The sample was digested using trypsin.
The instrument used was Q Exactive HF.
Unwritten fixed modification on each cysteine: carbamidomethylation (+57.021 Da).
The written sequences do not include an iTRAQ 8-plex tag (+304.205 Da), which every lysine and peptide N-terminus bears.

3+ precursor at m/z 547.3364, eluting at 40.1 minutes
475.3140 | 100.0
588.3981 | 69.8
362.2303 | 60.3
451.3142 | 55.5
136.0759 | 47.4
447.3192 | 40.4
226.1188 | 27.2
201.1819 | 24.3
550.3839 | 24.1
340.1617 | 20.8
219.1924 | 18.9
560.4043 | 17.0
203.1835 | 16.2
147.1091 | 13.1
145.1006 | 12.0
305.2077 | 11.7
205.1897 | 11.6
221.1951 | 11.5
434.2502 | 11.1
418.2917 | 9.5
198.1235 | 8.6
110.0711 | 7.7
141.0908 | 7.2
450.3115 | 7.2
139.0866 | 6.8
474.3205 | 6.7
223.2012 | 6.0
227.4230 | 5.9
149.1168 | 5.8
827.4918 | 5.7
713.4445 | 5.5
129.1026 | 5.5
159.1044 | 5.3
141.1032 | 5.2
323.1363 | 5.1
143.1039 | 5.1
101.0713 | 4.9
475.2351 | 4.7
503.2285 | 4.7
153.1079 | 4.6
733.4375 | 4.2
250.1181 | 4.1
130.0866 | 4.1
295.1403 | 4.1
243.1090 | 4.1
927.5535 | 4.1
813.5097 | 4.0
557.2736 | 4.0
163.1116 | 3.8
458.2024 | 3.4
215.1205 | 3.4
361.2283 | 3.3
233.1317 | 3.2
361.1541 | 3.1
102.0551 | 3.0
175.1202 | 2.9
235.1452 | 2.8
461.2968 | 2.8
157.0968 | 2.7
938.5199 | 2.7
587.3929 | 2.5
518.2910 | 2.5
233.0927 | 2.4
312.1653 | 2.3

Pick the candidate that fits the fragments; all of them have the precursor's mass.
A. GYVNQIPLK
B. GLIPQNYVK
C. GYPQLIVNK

Which one? B, GLIPQNYVK.

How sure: 99%
Peak labels:
451.3142	y(1)
550.3839	y(2)
713.4445	y(3)
827.4918	y(4)
362.2303	b(1)
475.3140	b(2)
588.3981	b(3)
813.5097	b(5)
927.5535	b(6)
938.5199	y(5)-NH3
518.2910	y(6)-NH3 2+
447.3192	a(2)
560.4043	a(3)
198.1235	int PQ-CO
226.1188	int PQ
243.1090	int QN
340.1617	int PQN
101.0713	Imm-Q
136.0759	Imm-Y